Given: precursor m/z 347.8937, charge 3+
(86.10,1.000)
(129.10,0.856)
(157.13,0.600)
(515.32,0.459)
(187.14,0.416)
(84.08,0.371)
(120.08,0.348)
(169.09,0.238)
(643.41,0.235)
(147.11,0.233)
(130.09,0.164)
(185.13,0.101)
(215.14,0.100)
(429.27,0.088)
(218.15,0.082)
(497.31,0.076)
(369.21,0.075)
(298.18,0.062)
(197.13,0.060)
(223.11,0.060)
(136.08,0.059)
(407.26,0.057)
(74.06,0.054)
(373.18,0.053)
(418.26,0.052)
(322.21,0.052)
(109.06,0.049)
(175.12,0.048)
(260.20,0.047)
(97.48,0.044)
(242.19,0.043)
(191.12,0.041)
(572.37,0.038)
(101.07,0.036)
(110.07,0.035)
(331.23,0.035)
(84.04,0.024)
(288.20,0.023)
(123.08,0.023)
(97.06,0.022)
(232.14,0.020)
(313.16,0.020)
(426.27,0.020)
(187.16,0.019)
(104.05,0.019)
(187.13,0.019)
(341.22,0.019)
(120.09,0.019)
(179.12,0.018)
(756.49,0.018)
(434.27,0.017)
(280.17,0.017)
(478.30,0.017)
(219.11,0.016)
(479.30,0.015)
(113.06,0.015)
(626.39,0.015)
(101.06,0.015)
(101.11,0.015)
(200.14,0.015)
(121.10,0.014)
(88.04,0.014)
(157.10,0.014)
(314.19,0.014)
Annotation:
147.11,y1
74.06,y1 2+
218.15,y2
331.23,y3
418.26,y4
515.32,y5
643.41,y6
322.21,y6 2+
756.49,y7
429.27,y8 2+
185.13,b2
129.10,y1-H2O
130.09,y1-NH3
200.14,y2-H2O
497.31,y5-H2O
626.39,y6-NH3
157.13,a2
187.14,int(LT-CO)
197.13,int(LT-H2O)
215.14,int(LT)
242.19,int(LK)
280.17,int(PSL-H2O)
298.18,int(PSL)
369.21,int(PSLA)
426.27,int(LKPS)
84.08,imm. K-NH3
86.10,imm. L/I
101.11,imm. K
Candidate peptides:
1) ALTLKPSLAK - high
Elemental formula: C48H88N12O13
Monoisotopic mass: 1040.6594 Da
Protein match: Pro-apoptotic serine protease NMA111 (NMA111, P53920)
Residues: 170-179

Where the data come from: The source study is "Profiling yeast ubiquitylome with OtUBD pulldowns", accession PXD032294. Material from Saccharomyces cerevisiae was analysed. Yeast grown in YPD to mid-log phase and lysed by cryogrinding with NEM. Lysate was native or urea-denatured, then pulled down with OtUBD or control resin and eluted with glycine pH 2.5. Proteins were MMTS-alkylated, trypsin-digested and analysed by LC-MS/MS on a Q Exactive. The digest was prepared with trypsin. Spectrometer: Q Exactive.